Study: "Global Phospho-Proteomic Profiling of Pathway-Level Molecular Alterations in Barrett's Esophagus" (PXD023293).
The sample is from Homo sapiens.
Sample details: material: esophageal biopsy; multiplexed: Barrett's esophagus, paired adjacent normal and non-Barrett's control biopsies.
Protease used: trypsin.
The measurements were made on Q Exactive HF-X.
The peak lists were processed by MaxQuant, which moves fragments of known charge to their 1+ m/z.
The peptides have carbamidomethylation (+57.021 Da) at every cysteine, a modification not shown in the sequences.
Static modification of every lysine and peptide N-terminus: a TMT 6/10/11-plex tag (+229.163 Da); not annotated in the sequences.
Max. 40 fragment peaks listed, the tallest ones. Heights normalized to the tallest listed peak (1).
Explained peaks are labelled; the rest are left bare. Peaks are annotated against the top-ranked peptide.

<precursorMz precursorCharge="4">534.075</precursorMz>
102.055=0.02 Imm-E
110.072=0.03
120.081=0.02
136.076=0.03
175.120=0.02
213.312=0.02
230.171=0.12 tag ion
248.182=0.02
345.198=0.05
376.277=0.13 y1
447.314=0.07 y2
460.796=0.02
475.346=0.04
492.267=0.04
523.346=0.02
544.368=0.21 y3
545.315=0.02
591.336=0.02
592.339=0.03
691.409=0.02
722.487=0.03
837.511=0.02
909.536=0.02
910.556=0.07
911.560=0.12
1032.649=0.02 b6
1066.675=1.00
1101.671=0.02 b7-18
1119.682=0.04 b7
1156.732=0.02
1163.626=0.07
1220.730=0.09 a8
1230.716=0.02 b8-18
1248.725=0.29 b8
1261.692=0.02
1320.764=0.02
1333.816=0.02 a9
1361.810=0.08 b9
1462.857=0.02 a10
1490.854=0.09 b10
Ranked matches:
- TKLGSSSEIEVPAK	very high
Elemental formula: C86[13C]12H168N19[15N]3O29; Calculated monoisotopic mass: 2132.2661 Da; Cleavages seen: 8 of 13; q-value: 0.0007; Species: Homo sapiens; Order not shown by the fragments: T1-S6